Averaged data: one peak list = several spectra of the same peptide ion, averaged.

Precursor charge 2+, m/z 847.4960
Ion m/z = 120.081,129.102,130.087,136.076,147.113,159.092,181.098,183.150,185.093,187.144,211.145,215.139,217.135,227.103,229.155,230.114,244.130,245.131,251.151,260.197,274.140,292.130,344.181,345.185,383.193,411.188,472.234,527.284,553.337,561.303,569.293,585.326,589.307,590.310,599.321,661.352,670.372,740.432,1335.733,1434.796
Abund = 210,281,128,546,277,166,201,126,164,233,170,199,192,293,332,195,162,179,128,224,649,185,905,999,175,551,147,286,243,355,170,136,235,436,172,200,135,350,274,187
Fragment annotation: 147.113 [y1+], 260.197 [y2+], 740.432 [y14++], 215.139 [b2+], 1335.733 [b13+], 1434.796 [b14+], 129.102 [y1-H2O+], 130.087 [y1-NH3+], 187.144 [a2+]
Best candidate: TLPPRELASGLAEVIK
Probability: 90%
Next best: none in contention
Modifications: none
Molecular formula: C76H132N20O23
Bonds covered: 4 of 15
From protein: 3-dehydroquinate synthase (aroB, P07639)
Protein's organism: Escherichia coli
Order taken from the database: T1-L2, P3-E13

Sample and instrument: Material from Escherichia coli was analysed. Fragment ions were generated by HCD.